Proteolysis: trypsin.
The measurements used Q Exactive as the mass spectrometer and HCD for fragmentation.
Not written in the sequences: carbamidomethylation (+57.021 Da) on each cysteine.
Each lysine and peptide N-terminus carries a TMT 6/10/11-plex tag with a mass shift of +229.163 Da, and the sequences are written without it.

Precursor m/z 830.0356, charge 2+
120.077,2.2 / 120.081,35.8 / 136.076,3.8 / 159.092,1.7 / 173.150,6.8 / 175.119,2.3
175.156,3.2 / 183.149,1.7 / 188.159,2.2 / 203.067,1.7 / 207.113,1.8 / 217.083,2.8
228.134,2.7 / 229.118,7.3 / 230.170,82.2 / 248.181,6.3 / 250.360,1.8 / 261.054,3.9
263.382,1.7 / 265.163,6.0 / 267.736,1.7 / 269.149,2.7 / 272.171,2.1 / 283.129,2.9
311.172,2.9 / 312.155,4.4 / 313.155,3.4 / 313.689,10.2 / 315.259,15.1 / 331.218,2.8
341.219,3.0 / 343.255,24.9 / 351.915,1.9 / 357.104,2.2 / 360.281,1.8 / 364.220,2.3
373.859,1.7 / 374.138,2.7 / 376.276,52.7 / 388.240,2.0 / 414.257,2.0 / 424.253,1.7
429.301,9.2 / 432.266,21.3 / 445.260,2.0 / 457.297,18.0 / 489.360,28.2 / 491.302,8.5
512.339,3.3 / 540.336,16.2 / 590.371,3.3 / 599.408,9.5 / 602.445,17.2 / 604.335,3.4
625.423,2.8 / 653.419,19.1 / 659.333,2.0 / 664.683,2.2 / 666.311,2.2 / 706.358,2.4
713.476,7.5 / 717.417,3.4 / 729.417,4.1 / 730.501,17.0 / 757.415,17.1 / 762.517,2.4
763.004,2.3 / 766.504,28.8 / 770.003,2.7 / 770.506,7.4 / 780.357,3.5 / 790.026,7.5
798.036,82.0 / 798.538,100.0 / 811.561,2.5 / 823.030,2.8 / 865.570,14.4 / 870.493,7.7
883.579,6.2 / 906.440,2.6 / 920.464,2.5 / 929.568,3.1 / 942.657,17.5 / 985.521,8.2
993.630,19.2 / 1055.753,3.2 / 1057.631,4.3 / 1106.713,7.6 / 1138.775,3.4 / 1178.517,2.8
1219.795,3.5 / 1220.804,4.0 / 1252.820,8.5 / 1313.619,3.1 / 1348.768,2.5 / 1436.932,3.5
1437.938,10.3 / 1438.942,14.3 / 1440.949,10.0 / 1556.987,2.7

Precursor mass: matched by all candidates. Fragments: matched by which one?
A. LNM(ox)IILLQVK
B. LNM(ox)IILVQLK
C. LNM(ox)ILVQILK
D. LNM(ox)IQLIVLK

LNM(ox)ILVQILK, choice C. A count of matched b and y ions gives 7 for A, 8 for B, 11 for C and 8 for D.

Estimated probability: 99%
Annotation: 376.276: y1 | 489.360: y2 | 602.445: y3 | 730.501: y4 | 942.657: y6 | 343.255: b1 | 457.297: b2 | 604.335: b3 | 717.417: b4 | 929.568: b6 | 1057.631: b7 | 713.476: y4-NH3 | 1138.775: y8-CH4SO | 1252.820: y9-CH4SO | 540.336: b3-CH4SO | 653.419: b4-CH4SO | 766.504: b5-CH4SO | 865.570: b6-CH4SO | 993.630: b7-CH4SO | 1106.713: b8-CH4SO | 1219.795: b9-CH4SO | 315.259: a1 | 429.301: a2 | 798.036: precursor-CH4SO++ | 341.219: internal-LVQ | 230.170: tag ion | 798.538: precursor-CH4SO++ 13C | 1220.804: b9-CH4SO 13C